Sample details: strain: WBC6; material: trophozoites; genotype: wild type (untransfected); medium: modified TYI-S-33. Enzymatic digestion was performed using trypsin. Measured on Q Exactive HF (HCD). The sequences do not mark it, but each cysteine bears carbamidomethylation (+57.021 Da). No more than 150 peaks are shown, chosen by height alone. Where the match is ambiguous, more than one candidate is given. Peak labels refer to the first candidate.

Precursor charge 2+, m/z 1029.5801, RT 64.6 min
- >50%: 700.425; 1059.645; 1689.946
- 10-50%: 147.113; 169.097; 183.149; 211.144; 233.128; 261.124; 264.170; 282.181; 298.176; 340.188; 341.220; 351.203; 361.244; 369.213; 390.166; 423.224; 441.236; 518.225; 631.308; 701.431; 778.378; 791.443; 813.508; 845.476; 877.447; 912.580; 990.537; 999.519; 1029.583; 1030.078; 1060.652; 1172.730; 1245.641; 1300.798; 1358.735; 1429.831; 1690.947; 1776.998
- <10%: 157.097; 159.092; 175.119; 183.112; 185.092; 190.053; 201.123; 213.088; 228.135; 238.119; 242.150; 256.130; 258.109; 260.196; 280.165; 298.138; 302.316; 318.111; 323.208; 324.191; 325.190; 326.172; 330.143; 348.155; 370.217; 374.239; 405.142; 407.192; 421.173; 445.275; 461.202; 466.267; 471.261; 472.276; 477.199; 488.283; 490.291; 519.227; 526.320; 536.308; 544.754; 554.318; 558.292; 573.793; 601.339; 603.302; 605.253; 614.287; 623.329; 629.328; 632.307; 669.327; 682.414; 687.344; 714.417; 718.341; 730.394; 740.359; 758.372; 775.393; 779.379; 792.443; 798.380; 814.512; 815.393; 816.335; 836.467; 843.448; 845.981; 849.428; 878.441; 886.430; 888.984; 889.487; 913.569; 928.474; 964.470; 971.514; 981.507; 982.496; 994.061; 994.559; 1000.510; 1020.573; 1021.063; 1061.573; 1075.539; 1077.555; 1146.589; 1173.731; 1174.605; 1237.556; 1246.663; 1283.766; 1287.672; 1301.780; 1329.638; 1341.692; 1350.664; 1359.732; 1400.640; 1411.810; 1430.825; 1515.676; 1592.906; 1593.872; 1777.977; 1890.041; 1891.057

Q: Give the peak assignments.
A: 700.425 -> y6, 1059.645 -> y9, 1689.946 -> y14, 813.508 -> y7, 369.213 -> b4, 1690.947 -> y14 isotope, 169.097 -> b2, 1172.730 -> y10, 1029.583 -> prec++, 912.580 -> y8, 518.225 -> internal PYEQ, 298.176 -> internal PLS, 351.203 -> b4-H2O, 1030.078 -> prec++ isotope, 390.166 -> internal PYE, 631.308 -> internal PYEQI, 211.144 -> internal PL, 1060.652 -> y9 isotope, 1300.798 -> y11, 361.244 -> y3, 282.181 -> b3, 1429.831 -> y12, 845.476 -> y14++, 1358.735 -> b12, 264.170 -> b3-H2O, 340.188 -> internal PLE, 701.431 -> y6 isotope, 233.128 -> internal PY-CO, 147.113 -> y1, 183.149 -> internal PL-CO, 261.124 -> internal PY, 999.519 -> b9, 778.378 -> internal PYEQIF, 441.236 -> internal PLET, 1245.641 -> b11, 341.220 -> a4, 280.165 -> internal PLS-H2O, 260.196 -> y2, 1173.731 -> y10 isotope, 814.512 -> y7 isotope, 886.430 -> b8, 1146.589 -> b10, 490.291 -> y4, 1430.825 -> y12 isotope, 845.981 -> y14++ isotope, 1592.906 -> y13, 758.372 -> b7, 1283.766 -> y11-NH3, 994.061 -> y17++, 201.123 -> internal LS, 477.199 -> internal SPYE, 554.318 -> internal PLETI, 682.414 -> y6-H2O, 1359.732 -> b12 isotope, 185.092 -> internal SP, 242.150 -> internal QI, 889.487 -> y15++ isotope, 601.339 -> a6, 629.328 -> b6, 888.984 -> y15++, 740.359 -> b7-H2O, 348.155 -> internal SPY, 421.173 -> internal YEQ, 1020.573 -> prec-H2O++, 632.307 -> internal PYEQI isotope, 258.109 -> internal EQ, 472.276 -> y4-H2O, 370.217 -> b4 isotope, 519.227 -> internal PYEQ isotope, 488.283 -> internal QIFV, 994.559 -> y17++ isotope, 330.143 -> internal SPY-H2O, 981.507 -> b9-H2O, 971.514 -> a9, 466.267 -> b5, 1411.810 -> y12-H2O, 157.097 -> internal SP-CO, 836.467 -> y14-H2O++, 779.379 -> internal PYEQIF isotope, 558.292 -> internal PLSPY, 183.112 -> internal LS-H2O, 982.496 -> b9-NH3

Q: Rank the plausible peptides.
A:
* APLSPYEQIFVLPLETIK (prob. 0.99)

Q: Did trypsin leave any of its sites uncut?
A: Missed sites: 0.

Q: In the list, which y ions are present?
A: y1, y2, y3, y4, y6, y7, y8, y9, y10, y11, y12, y13, y14, y15 and y17.